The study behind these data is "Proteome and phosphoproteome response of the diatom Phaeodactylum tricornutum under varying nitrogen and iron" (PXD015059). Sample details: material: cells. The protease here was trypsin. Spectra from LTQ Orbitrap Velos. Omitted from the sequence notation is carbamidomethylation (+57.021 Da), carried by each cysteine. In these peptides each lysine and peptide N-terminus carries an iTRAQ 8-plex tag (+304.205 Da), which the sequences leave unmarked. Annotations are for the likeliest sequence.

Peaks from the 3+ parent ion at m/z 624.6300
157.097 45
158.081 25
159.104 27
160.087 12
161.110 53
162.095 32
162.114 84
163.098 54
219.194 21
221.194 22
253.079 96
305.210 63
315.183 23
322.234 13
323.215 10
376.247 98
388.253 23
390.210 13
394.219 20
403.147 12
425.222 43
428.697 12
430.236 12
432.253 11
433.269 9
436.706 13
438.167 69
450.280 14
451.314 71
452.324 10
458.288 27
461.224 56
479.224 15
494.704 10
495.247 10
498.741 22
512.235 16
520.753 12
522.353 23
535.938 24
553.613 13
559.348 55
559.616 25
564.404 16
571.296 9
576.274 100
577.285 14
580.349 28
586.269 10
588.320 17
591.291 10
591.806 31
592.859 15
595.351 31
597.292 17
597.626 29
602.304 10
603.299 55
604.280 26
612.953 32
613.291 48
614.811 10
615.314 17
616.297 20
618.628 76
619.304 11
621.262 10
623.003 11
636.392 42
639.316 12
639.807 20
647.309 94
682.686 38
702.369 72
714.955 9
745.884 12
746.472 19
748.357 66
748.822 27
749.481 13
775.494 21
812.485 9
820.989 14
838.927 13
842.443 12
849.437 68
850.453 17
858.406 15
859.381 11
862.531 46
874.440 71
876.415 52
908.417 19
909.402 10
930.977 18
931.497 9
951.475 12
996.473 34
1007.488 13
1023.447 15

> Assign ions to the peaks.
  390.210 y4
  576.274 y6
  647.309 y7
  748.357 y8
  876.415 y9
  1023.447 y10
  748.822 y14++
  376.247 b1
  702.369 b4
  849.437 b5
  996.473 b6
  858.406 y9-H2O
  859.381 y9-NH3
  603.299 parent-CH4SO+++
  618.628 parent-H2O+++
  305.210 intact tag

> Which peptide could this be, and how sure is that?
APDNFM(ox)QTAGESGAR
Est. probability: 99%

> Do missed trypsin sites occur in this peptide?
No site was missed.

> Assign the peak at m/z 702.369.
The identity of the m/z 702.369 peak is b4: the first 4 residues (APDN), charge 1+.

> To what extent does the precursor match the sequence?
The calculated m/z comes out at 624.6335, for an error of -5.6 ppm.

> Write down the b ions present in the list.
b1, b4, b5 and b6.